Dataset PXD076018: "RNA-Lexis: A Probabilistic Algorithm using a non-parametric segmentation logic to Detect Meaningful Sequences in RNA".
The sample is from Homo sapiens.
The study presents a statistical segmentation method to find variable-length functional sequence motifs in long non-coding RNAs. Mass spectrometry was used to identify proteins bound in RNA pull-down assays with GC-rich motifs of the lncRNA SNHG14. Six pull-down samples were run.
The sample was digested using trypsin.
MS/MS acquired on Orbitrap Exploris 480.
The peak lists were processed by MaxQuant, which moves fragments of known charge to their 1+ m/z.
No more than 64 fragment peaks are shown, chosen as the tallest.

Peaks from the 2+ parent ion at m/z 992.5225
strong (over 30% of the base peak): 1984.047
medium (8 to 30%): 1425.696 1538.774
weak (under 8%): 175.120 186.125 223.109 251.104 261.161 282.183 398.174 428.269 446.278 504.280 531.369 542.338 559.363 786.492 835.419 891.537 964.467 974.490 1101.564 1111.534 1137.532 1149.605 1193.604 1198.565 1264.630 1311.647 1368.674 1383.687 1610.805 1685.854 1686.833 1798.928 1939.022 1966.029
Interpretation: (cam)-KLFIGGLSFETTEESLR
Est. probability: 0.80
Runners-up: K(cam)LFIGGLSFETTEESLR 0.10
The site of the modification is ambiguous.
Protein's organism: Homo sapiens; Neutral mass: 1983.030 Da
Fragment ions (first sequence): 1984.047 [p], 1425.696 [y13], 1538.774 [y14], 1685.854 [y15], 1198.565 [y10], 446.278 [b3], 1368.674 [y12], 282.183 [b2-NH3], 1111.534 [y9], 542.338 [b4-NH3], 1798.928 [y16], 559.363 [b4], 964.467 [y8], 786.492 [b7], 1311.647 [y11], 835.419 [y7], 531.369 [a4], 186.125 [b1], 175.120 [y1], 428.269 [b3-H2O], 504.280 [y4]